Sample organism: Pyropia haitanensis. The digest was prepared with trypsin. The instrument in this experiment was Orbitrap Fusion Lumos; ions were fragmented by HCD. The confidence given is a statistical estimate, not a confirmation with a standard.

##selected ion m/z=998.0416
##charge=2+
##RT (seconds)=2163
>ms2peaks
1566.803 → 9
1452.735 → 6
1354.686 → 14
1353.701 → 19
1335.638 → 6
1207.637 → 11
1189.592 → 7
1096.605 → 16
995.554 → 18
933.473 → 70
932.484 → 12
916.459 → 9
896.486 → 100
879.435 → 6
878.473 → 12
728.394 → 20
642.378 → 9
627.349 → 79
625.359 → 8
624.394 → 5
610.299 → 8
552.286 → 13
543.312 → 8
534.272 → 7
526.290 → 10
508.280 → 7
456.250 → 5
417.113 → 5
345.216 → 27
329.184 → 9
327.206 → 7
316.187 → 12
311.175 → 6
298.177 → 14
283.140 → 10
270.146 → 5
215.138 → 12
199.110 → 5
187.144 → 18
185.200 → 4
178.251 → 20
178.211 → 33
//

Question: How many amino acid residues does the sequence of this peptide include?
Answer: 19 residues long.

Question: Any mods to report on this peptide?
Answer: The answer is no.

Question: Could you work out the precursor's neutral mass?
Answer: Applying (m/z − 1.00728) × 2 yields 1994.069 Da.

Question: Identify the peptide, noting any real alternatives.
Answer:
1. TLTLNVEQTVPATPGQPTK (prob. 99%)

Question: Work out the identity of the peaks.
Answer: 345.216: y3, 627.349: y6, 728.394: y7, 896.486: y9, 995.554: y10, 1096.605: y11, 1353.701: y13, 1566.803: y15, 215.138: b2, 316.187: b3, 543.312: b5, 642.378: b6, 327.206: y3-18, 456.250: y4-17, 878.473: y9-18, 1207.637: y12-17, 298.177: b3-18, 526.290: b5-17, 625.359: b6-17, 187.144: a2, 270.146: internal PAT, 283.140: internal PGQ, 329.184: internal TLN

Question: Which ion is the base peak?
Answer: The signal at m/z 896.486 is annotated y9: the last 9 residues (PATPGQPTK), charge 1+.